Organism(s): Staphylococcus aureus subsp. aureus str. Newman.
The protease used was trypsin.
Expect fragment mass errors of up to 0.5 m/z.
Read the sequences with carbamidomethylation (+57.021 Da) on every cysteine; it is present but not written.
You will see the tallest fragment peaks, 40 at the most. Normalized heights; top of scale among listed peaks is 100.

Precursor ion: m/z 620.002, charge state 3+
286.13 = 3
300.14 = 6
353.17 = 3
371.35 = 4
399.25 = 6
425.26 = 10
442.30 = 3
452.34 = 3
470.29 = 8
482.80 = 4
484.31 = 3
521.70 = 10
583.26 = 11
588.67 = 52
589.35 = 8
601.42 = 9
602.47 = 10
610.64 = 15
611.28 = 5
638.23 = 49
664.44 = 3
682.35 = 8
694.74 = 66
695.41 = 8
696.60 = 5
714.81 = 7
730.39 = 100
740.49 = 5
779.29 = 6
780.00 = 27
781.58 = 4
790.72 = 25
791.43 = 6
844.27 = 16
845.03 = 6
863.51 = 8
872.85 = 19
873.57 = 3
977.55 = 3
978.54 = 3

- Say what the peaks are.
  b3	300.14
b4	399.25
y7(2+)	425.26
b5-H2O	452.34
b5	470.29
y8(2+)	482.80
b6	583.26
y10(2+)	588.67
y11(2+)	638.23
b7-H2O	664.44
b7	682.35
y12(2+)	694.74
y13(2+)	730.39
b8	779.29
y14(2+)	780.00
y15(2+)	844.27
y16(2+)	872.85

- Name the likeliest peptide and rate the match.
  LGEVALVPDDSPISNR(+10)R(+10) (confidence 0.99)

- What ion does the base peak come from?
  For m/z 730.39, the assignment is y13(2+): the last 13 residues (ALVPDDSPISNRR), charge 2+.

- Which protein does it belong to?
  Aminopeptidase (CV021_00150, A0A7Z1SG16), residues 84 to 100.

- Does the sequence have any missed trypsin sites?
  Zero missed sites.

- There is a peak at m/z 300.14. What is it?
  Assignment for m/z 300.14: b3, i.e. the first 3 residues (LGE), charge 1+.